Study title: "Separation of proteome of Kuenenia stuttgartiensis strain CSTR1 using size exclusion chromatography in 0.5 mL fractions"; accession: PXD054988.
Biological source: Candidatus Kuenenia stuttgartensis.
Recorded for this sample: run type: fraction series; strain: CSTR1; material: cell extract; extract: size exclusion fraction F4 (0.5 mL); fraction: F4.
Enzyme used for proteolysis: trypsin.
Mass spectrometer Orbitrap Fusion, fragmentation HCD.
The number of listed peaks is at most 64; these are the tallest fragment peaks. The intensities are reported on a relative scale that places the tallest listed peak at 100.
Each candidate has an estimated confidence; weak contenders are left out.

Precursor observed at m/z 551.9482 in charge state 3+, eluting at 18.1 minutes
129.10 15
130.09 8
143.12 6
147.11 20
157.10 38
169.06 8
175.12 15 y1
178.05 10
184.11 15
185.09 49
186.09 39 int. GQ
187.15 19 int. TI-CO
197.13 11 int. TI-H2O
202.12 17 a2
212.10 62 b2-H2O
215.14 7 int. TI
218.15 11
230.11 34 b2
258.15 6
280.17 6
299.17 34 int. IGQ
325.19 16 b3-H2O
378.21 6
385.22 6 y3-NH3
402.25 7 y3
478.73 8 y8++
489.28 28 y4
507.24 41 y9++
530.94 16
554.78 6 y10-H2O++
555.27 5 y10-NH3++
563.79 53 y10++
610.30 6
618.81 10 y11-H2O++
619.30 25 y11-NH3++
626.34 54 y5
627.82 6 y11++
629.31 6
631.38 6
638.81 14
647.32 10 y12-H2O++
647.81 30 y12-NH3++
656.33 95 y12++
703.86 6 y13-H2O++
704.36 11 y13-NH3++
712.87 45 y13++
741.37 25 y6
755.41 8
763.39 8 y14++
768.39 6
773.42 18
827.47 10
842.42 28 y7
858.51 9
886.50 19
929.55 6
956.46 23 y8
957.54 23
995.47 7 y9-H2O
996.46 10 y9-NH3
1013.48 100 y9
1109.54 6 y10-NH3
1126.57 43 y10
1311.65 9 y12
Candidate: (+57.02)-ATIGQLGNTDHSNIR
Confidence: moderate, 80%
Other contenders: something unlisted - very low, 20%